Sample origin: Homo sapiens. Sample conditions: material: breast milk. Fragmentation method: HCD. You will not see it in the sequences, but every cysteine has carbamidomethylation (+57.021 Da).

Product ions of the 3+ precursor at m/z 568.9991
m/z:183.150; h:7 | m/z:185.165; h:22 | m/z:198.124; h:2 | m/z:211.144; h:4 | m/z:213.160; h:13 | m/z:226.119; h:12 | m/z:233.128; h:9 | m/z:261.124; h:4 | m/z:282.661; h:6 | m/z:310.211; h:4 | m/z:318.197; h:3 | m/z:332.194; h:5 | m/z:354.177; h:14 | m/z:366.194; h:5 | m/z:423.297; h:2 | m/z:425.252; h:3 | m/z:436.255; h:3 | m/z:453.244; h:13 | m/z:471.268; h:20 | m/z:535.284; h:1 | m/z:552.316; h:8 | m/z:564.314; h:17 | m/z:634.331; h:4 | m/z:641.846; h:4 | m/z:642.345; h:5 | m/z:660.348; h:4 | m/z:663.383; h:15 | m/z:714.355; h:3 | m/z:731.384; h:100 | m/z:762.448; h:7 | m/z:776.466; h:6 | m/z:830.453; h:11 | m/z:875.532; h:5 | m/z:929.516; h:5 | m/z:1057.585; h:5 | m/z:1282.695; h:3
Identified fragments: 471.268 (y4) | 634.331 (y5 +Y) | 731.384 (y6 +P) | 366.194 (y6(2+)) | 830.453 (y7 +V) | 929.516 (y8 +V) | 1057.585 (y9 +Q) | 1282.695 (y11 +PQ) | 641.846 (y11(2+)) | 213.160 (b2 +VL) | 310.211 (b3 +P) | 423.297 (b4 +I) | 776.466 (b7 +PQQ) | 875.532 (b8 +V) | 714.355 (y6-NH3) | 185.165 (a2) | 183.150 (internal LP-CO) | 198.124 (internal PQ-CO) | 211.144 (internal LP) | 226.119 (internal PQ) | 233.128 (internal PY-CO) | 261.124 (internal PY) | 354.177 (internal PQQ) | 436.255 (internal PIPQ) | 453.244 (internal PQQV) | 552.316 (internal PQQVV) | 564.314 (internal PIPQQ) | 663.383 (internal PIPQQV) | 642.345 (y11(2+) iso1)
Interpretation: VLPIPQQVVPYPQRA - 0.99
Mods: none | Formula: C80H129N21O20 | Theoretical neutral mass: 1703.9723 Da | Cleavages seen: 9 of 14 | From protein: Beta-casein (CSN2, P05814) | Position in protein: 176-190